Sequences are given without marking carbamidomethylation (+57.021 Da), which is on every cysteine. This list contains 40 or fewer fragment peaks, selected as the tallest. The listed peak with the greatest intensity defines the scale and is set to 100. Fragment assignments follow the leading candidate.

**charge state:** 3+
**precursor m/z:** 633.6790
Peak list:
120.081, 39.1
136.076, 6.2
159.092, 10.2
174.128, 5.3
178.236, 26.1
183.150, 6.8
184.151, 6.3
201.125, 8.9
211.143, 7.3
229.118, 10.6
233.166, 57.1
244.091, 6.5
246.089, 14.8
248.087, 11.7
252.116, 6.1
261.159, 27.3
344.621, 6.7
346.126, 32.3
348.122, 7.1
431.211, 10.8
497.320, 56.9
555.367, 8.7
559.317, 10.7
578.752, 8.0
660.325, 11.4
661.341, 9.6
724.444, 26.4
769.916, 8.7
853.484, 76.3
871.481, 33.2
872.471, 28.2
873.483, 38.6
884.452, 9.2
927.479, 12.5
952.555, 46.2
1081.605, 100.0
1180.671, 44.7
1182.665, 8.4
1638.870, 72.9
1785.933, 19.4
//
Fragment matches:
- y4, 497.32
- y6, 724.44
- y7, 853.48
- y8, 952.56
- y9, 1081.61
- y10, 1180.67
- y14, 1638.87
- y15, 1785.93
- b2, 261.16
- y15-H2O(2+), 884.45
- a2, 233.17
- int. LP-CO, 183.15
- int. LP, 211.14
- int. DI, 229.12
- int. EN, 244.09
- int. TED, 346.13
- Imm-F, 120.08
Assignment: IFTEDIVEVENLPRPK
Estimated confidence: confident
Molecular formula: C86H139N21O27
Theoretical neutral mass: 1898.0149 Da
Precursor mass error: +0.1 ppm
Share of listed intensity explained: 68%
Cleavages seen: 8 of 15
From protein: Vam6/Vps39-like protein (LOC113496082, A0A7E5VRT2)
Residues: 552-567
Protein's organism: Trichoplusia ni
Precursor neutral mass: 1898.015 Da
Residues the ladder does not order: T3-I6, N11-L12, P13-K16

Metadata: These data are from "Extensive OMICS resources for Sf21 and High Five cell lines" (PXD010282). Species in the dataset: Spodoptera frugiperda and Trichoplusia ni. Recorded for this sample: strain: High Five; material: cells; extract: tryptic peptides, high pH reversed-phase prefractionated; method: MaxQuant Andromeda peak list, HCD FTMS. The peptides result from digestion with trypsin. Fragments with a clear isotope pattern were recalculated as singly charged ions.